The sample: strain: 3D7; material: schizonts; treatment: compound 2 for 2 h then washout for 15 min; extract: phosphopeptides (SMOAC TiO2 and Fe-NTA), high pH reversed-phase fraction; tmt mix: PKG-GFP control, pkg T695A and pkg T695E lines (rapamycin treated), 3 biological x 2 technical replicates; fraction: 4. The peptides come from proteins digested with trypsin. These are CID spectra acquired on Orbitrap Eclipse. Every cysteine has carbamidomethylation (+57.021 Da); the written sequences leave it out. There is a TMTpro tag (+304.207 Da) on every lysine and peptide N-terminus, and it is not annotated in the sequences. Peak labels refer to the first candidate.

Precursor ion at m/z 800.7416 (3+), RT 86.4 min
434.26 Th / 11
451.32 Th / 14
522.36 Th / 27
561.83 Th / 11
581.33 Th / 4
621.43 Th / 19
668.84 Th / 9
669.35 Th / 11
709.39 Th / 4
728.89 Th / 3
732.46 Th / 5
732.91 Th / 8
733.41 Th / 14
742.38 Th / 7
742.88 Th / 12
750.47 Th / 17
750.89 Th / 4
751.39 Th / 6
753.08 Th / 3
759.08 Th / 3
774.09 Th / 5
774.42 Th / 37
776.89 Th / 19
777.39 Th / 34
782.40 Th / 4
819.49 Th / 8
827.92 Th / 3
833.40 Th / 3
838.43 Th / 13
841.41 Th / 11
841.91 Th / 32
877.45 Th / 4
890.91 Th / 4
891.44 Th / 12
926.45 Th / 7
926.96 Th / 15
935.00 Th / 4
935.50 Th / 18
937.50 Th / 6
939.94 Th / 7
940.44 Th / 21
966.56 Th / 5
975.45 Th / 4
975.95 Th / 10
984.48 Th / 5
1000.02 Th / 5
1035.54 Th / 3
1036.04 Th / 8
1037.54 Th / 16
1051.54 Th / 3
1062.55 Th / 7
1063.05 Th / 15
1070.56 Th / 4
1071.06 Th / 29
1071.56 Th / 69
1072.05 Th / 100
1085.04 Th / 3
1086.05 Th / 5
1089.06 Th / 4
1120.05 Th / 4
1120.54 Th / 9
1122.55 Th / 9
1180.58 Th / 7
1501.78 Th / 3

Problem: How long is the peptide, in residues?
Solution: The peptide is 14 residues long.

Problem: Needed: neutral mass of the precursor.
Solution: By the relation M = (m/z − 1.00728) × 3, M is 2399.203 Da.

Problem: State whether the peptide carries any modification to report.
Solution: Yes, report phosphorylation on S10.

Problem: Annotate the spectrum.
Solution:
y1 +K: 451.32
y2 +A: 522.36
y3 +V: 621.43
y4 +E: 750.47
b1 +E: 434.26
b2 +F: 581.33
b3 +Q: 709.39
b4 +E: 838.43
b5 +V: 937.50
b6 +N: 1051.54
b7 +E: 1180.58
b8²⁺ +R: 668.84
b9²⁺ +F: 742.38
b12²⁺ +S[Phospho]EV: 939.94
b13²⁺ +A: 975.45
y4-H2O: 732.46
y5-H3PO4: 819.49
y6-H3PO4: 966.56
y7-H3PO4²⁺: 561.83
y10-H3PO4²⁺: 732.91
y13-H3PO4²⁺: 935.00
b10-H3PO4²⁺: 776.89
b11-H3PO4²⁺: 841.41
b8²⁺ iso1: 669.35
y10-H3PO4²⁺ iso1: 733.41
b9²⁺ iso1: 742.88
b10-H3PO4²⁺ iso1: 777.39

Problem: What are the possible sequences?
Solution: EFQEVNERFS[Phospho]EVAK 99%

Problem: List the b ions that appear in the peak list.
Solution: b1, b2, b3, b4, b5, b6, b7, b8, b9, b12 and b13.

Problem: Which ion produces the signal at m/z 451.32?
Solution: m/z 451.32, ion y1, the last residue (K), charge 1+.

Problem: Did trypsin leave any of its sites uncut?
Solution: Count: 1. Location: after R8.

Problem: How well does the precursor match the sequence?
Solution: Since the calculated m/z is 800.7413, the error works out to +0.4 ppm.